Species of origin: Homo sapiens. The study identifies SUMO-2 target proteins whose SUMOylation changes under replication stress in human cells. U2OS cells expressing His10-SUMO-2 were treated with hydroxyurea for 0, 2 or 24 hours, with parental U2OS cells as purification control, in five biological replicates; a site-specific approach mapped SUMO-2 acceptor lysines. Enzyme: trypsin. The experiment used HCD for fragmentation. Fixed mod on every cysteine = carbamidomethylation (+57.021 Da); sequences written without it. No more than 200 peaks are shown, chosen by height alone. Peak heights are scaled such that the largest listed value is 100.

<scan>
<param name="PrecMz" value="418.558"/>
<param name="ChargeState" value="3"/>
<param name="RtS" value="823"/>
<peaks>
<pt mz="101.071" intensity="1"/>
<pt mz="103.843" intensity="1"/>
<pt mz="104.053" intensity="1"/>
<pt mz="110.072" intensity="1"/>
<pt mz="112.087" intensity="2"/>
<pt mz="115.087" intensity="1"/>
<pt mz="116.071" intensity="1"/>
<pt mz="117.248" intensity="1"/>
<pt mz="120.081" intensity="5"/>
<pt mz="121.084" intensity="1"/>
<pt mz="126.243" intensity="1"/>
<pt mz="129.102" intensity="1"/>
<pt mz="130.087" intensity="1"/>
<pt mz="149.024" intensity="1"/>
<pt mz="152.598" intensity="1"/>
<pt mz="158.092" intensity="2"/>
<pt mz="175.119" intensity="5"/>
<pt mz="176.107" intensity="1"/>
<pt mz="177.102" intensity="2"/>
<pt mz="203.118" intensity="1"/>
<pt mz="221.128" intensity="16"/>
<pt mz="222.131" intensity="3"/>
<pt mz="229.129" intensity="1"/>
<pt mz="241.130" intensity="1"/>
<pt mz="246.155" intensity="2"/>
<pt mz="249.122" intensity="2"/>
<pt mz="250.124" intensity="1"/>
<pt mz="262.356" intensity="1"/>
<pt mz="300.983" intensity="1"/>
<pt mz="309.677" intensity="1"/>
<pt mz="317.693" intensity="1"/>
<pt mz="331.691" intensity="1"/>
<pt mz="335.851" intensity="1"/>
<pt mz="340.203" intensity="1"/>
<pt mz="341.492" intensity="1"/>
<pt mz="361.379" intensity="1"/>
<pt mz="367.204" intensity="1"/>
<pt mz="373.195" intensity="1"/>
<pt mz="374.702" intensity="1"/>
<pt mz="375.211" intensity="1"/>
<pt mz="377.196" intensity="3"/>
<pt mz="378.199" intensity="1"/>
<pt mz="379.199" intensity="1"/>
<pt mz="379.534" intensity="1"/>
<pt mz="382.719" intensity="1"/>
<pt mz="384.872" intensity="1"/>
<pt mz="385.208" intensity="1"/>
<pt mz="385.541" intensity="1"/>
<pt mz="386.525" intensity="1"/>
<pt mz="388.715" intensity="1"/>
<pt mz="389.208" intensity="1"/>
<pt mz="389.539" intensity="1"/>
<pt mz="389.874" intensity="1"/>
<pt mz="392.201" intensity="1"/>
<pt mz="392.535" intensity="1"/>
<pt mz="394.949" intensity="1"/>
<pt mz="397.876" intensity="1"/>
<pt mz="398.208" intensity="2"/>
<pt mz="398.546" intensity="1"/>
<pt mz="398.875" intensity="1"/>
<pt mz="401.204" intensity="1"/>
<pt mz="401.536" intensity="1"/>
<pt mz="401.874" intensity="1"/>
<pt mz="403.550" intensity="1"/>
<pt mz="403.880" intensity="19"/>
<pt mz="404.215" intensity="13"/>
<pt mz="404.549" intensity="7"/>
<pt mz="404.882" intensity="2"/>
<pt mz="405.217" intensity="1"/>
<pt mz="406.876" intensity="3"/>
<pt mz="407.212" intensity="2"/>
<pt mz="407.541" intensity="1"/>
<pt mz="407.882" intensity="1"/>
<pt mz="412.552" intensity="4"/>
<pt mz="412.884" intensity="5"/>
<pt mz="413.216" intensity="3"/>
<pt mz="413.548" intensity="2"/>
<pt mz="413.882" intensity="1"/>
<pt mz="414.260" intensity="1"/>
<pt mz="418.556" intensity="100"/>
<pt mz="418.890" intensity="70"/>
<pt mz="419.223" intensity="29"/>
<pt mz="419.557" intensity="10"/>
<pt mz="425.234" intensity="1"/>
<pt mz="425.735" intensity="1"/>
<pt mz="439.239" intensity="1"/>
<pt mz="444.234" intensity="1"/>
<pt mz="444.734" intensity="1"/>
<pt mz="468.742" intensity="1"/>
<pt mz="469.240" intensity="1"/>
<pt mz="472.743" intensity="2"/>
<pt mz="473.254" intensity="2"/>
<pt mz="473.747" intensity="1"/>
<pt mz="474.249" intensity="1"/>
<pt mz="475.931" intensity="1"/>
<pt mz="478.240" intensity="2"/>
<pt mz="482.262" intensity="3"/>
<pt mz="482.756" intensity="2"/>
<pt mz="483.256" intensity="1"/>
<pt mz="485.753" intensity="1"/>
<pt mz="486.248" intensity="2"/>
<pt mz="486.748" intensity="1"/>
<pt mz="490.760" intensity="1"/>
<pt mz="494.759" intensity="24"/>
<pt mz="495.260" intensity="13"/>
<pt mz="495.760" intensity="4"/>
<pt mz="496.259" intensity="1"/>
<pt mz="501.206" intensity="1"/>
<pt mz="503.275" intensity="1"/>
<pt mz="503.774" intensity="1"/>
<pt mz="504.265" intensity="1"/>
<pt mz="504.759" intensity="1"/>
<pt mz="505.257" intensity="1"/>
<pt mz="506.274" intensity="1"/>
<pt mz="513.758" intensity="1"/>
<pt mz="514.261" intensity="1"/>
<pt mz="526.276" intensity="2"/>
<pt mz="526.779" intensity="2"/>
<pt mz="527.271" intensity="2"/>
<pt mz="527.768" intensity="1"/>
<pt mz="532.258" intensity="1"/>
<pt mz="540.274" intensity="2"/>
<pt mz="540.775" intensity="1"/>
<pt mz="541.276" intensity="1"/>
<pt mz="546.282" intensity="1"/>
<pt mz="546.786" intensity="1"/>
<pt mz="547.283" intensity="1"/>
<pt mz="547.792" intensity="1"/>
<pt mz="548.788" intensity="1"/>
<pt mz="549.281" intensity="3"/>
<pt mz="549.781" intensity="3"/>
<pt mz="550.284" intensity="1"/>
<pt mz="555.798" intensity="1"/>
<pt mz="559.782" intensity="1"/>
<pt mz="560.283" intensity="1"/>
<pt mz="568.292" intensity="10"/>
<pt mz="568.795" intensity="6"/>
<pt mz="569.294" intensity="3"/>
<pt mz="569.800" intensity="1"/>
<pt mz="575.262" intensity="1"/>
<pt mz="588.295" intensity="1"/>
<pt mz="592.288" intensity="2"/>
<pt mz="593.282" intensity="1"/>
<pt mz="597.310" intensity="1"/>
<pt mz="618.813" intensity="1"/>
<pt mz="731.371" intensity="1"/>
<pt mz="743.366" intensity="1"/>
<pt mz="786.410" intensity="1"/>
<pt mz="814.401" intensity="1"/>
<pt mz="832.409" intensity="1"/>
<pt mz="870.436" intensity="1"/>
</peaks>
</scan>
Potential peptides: {"TFTRRNTMAR": "99%"}
Explained intensity: 74%
Protein's organism: Homo sapiens
Observed mass: 1252.652 Da
Peak identities: 418.556 (parent(3+)), 418.890 (parent(3+)+i), 419.223 (parent(3+)+2i), 494.759 (y8-NH3(2+)), 221.128 (a2), 495.260 (y8-NH3(2+)+i), 419.557 (parent(3+)+3i), 568.292 (y9-NH3(2+)), 568.795 (y9-NH3(2+)+i), 120.081 (immonium F), 412.884 (parent-NH3(3+)), 175.119 (y1), 495.760 (y8-NH3(2+)+2i), 412.552 (parent-H2O(3+)), 413.216 (parent-NH3(3+)+i), 569.294 (y9-NH3(2+)+2i), 377.196 (y3), 222.131 (a2+i), 540.274 (b9(2+)), 592.288 (y5), 112.087 (immonium R-NH3), 246.155 (y2), 478.240 (y4), 249.122 (b2), 158.092 (y1-NH3), 413.548 (parent-NH3(3+)+2i), 374.702 (y6(2+)), 504.759 (b8(2+)), 496.259 (y8-NH3(2+)+3i), 385.208 (y9(3+)+i), 384.872 (y9(3+)), 505.257 (b8(2+)+i), 444.234 (y7-NH3(2+)), 540.775 (b9(2+)+i), 331.691 (b5(2+)), 229.129 (y2-NH3), 575.262 (y5-NH3), 104.053 (immonium M), 439.239 (b7(2+)), 444.734 (y7-NH3(2+)+i), 503.275 (y8(2+)), 731.371 (y6-NH3), 378.199 (y3+i), 541.276 (b9(2+)+2i), 413.882 (parent-NH3(3+)+3i), 335.851 (y8(3+)), 121.084 (immonium F+i), 250.124 (b2+i), 506.274 (b4), 414.260 (internal-TRR), 569.800 (y9-NH3(2+)+3i), 388.715 (b6(2+)), 503.774 (y8(2+)+i), 385.541 (y9(3+)+2i)